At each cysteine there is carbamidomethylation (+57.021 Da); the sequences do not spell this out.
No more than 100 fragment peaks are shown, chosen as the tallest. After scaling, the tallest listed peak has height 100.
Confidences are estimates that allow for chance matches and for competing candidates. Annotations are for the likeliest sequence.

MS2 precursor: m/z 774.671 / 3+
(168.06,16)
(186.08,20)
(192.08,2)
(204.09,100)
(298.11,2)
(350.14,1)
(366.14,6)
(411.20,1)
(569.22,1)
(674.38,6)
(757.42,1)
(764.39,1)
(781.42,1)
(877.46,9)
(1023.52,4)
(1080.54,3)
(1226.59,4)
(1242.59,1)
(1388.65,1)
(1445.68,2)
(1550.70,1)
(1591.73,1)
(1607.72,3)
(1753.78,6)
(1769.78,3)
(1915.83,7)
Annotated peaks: no assignments
Suggested sequence: no reliable match

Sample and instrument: Proteins were digested with trypsin. Note that fragmentation was by HCD.